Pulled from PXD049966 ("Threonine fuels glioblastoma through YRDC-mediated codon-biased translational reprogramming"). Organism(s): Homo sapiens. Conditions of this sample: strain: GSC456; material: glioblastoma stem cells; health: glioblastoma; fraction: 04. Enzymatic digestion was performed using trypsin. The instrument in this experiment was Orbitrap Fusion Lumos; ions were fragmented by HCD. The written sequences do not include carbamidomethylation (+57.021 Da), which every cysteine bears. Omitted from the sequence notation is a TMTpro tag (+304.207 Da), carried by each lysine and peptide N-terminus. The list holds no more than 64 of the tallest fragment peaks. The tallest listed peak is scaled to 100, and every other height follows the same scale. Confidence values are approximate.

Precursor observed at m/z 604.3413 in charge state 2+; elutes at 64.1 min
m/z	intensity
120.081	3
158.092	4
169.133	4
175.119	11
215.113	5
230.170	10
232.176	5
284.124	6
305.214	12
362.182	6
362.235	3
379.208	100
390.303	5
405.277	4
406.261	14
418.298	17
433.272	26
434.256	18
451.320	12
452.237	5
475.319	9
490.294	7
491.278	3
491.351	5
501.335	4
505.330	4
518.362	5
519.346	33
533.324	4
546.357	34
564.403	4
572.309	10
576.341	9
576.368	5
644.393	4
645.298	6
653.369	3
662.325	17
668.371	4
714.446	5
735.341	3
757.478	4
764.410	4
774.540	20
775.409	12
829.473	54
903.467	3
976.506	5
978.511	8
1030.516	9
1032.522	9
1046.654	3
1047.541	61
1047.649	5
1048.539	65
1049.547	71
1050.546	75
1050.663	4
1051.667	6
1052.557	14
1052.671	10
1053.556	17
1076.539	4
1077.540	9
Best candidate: QLPADFGR
Confidence in the match: firm
PTMs: only the fixed ones
Calculated monoisotopic mass: 1206.6682 Da
Intensity explained: 34%
Backbone bonds with an ion: 5 of 7
Species: Homo sapiens
Precursor neutral mass: 1206.668 Da
Residues the ladder does not order: P3-A4, F6-G7
Fragment matches:
120.081	3	imm. F
158.092	4	y1-NH3
169.133	4	unassigned
175.119	11	y1
215.113	5	y2-NH3
230.170	10	unassigned
232.176	5	unassigned
284.124	6	int PAD
305.214	12	whole tag
362.182	6	y3-NH3
362.235	3	unassigned
379.208	100	y3
390.303	5	unassigned
405.277	4	a1
406.261	14	unassigned
418.298	17	unassigned
433.272	26	b1
434.256	18	unassigned
451.320	12	unassigned
452.237	5	unassigned
475.319	9	unassigned
490.294	7	unassigned
491.278	3	unassigned
491.351	5	unassigned
501.335	4	unassigned
505.330	4	unassigned
518.362	5	a2
519.346	33	unassigned
533.324	4	unassigned
546.357	34	b2
564.403	4	unassigned
572.309	10	unassigned
576.341	9	unassigned
576.368	5	unassigned
644.393	4	unassigned
645.298	6	y6-NH3
653.369	3	unassigned
662.325	17	y6
668.371	4	unassigned
714.446	5	b4
735.341	3	unassigned
757.478	4	unassigned
764.410	4	unassigned
774.540	20	unassigned
775.409	12	y7
829.473	54	b5
903.467	3	unassigned
976.506	5	unassigned
978.511	8	unassigned
1030.516	9	unassigned
1032.522	9	unassigned
1046.654	3	unassigned
1047.541	61	unassigned
1047.649	5	unassigned
1048.539	65	unassigned
1049.547	71	unassigned
1050.546	75	unassigned
1050.663	4	unassigned
1051.667	6	unassigned
1052.557	14	unassigned
1052.671	10	unassigned
1053.556	17	unassigned
1076.539	4	unassigned
1077.540	9	unassigned